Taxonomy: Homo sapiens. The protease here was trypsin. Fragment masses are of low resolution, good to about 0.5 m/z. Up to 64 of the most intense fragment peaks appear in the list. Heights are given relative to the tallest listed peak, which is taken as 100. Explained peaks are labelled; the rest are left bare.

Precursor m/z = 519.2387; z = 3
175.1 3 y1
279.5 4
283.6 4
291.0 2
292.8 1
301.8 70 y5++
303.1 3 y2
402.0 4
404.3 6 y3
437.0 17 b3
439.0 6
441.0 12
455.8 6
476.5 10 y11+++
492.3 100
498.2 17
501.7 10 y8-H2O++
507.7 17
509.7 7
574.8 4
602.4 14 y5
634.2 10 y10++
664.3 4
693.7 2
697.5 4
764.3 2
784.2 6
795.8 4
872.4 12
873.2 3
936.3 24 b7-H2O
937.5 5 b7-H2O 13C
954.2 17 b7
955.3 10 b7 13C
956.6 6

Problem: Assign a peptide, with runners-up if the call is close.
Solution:
1. EC(+57.02)M(+15.99)VM(+15.99)RDPTTKR, probability 99%

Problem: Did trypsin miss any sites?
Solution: After R6 and K11; 2 in total.

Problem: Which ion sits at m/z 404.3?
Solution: The peak at m/z 404.3 comes from y3, that is, the last 3 residues (TKR), charge 1+.

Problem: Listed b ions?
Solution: b3 and b7.

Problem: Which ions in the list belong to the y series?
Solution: y1, y2, y3, y5, y10 and y11.